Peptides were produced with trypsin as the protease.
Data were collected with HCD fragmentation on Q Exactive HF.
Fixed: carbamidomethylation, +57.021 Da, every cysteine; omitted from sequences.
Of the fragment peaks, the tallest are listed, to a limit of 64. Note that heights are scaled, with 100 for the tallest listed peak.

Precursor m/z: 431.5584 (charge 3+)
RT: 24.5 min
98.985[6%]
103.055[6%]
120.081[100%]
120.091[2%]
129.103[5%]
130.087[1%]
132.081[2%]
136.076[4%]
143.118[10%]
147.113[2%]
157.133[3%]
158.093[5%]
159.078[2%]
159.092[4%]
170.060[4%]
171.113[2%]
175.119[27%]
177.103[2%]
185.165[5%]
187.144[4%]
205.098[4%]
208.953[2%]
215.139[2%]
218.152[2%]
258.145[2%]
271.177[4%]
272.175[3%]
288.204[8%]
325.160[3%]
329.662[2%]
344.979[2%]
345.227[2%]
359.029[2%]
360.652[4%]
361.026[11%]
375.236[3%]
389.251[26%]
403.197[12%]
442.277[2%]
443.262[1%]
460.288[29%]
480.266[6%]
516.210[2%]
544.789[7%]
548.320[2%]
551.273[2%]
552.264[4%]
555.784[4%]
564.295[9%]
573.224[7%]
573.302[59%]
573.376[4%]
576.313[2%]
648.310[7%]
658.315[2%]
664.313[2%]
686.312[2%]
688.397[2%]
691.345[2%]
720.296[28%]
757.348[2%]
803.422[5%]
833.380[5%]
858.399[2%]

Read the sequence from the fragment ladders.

At charge 3+, a precursor m/z of 431.5584 gives a neutral mass of 1291.653 Da.

y ladder, read from the C-terminal end, beginning with water plus a proton (19.018):
y1 175.119: +156.101 = R
y2 288.204: +113.085 = L/I
y3 389.251: +101.047 = T
y4 460.288: +71.037 = A
y5 573.376: +113.088 = L/I
y6 688.397: +115.021 = D
y7 803.422: +115.025 = D
From: last y ion; to: whole peptide (MH+); difference: 489.24 = a gap that this step does not resolve

b-ion ladder, read starting at the N-terminus, from a single proton (1.007):
b2 205.098: +204.091 = possibly F + G (order not shown)
b ion 720.296: +515.198 = a gap that this step does not resolve
b ion 833.380: +113.084 = L/I

b 205.098 plus y 803.422 differs from the neutral mass plus two protons by 285.15 = possibly E + R, or V + W (order not shown)

Result: {204.091}{285.15}DDLATLR, incomplete where a mass is shown. I and L are not distinguished.

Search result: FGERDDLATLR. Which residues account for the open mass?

- FG: calculated 204.090, observed 204.091
- ER: calculated 285.144, observed 285.15
Whole peptide: calculated 1291.652 Da, measured 1291.653.

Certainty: almost certain
Fragment annotation: F immonium at 120.081 | y1-NH3 at 158.093 | y1 at 175.119 | a2 at 177.103 | internal TL-CO at 187.144 | b2 at 205.098 | internal TL at 215.139 | y2-NH3 at 271.177 | y2 at 288.204 | b6^2 at 360.652 | y3 at 389.251 | y4-H2O at 442.277 | y4-NH3 at 443.262 | y4 at 460.288 | y8^2 at 480.266 | y9^2 at 544.789 | y10-H2O^2 at 564.295 | y10^2 at 573.302 | y5 at 573.376 | y6 at 688.397 | b6 at 720.296 | y7 at 803.422 | b7 at 833.380